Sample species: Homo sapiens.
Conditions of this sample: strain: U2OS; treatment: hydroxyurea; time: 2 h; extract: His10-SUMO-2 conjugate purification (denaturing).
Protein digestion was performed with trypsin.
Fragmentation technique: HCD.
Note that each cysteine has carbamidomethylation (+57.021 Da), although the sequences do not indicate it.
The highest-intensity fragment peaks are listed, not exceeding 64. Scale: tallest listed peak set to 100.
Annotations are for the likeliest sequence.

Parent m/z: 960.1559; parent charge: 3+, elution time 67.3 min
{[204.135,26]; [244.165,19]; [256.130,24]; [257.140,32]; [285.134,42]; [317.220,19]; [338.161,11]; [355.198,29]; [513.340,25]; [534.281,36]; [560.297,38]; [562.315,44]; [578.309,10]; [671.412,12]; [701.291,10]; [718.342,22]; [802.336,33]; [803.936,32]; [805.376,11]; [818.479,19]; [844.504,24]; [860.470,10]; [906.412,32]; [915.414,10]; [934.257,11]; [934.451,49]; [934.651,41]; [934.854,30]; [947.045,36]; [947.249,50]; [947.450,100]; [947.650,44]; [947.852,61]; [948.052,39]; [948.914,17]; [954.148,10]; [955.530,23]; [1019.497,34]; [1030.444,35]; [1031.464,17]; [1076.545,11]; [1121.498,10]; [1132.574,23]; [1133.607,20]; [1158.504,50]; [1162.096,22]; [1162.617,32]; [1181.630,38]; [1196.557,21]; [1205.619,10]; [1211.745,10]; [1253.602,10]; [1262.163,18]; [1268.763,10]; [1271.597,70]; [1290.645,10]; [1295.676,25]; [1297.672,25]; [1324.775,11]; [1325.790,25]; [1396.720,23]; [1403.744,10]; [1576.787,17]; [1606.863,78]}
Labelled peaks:
204.135 y2
317.220 y3
513.340 y5
671.412 y7
818.479 y8
955.530 y9
1181.630 y11
1295.676 y12
1396.720 y13
1606.863 y15
803.936 y15²⁺
860.470 y16²⁺
285.134 b2
701.291 b6
802.336 b7
915.414 b8
1030.444 b9
1158.504 b10
1271.597 b11
534.281 y10-NH3²⁺
338.161 b3-H2O
257.140 a2
954.148 prec-NH3³⁺
256.130 int(GTP)
355.198 int(GTPV)
Proposed sequence: HFAESETLDQLPLTNPEHFGTPVIGK via the M+1 peak
Conf.: 0.90
Not ruled out: none close
Modifications: none; Calculated mass: 2876.4345 Da; Share of listed intensity explained: 41%; Source protein: AT-rich interactive domain-containing protein 4B (ARID4B, Q4LE39); Position in protein: 113-138; Taxon: Homo sapiens; Precursor neutral mass: 2877.446 Da (M+1 peak); Order taken from the database: H1-F2, A3-E6, P12-L13, P16-E17, G20-T21, P22-V23, G25-K26